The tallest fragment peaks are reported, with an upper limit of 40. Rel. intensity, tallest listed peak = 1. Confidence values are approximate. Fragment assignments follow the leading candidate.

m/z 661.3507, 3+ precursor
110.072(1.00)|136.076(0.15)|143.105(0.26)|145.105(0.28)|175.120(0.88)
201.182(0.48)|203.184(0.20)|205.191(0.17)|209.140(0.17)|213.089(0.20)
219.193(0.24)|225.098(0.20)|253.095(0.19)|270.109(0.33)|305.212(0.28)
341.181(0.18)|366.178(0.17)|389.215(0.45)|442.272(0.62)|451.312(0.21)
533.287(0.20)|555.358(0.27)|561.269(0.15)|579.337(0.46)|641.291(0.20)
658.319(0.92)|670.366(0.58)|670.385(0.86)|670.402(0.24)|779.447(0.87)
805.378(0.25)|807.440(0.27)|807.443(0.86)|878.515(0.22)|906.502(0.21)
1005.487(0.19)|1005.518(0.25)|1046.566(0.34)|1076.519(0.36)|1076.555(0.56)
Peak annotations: 175.120 -> y1 | 389.215 -> y3 | 561.269 -> y5 | 658.319 -> y6 | 805.378 -> y7 | 1005.487 -> y9 | 1076.555 -> y10 | 442.272 -> b1 | 555.358 -> b2 | 670.385 -> b3 | 807.440 -> b4 | 906.502 -> b5 | 641.291 -> y6-NH3 | 1046.566 -> b7-H2O | 779.447 -> a4 | 878.515 -> a5 | 225.098 -> internal DH-CO | 253.095 -> internal DH | 270.109 -> internal PGD | 366.178 -> internal LDH | 110.072 -> imm H | 305.212 -> tag ion
First choice: (+304.21)-HLDHVASLFPGDVDR
Probability correct: 99%
Chemical formula: C81[13C]7H136N25[15N]O26
Theoretical neutral mass: 1981.0324 Da
Matched intensity: 63%
Cleavages seen: 11 of 14
Measured neutral mass: 1981.030 Da

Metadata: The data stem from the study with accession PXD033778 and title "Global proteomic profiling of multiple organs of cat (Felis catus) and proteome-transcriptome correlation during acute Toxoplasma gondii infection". The sample was obtained from Felis catus. The sample: time: 7 days post-infection. Digest: trypsin. Recorded on TripleTOF 5600.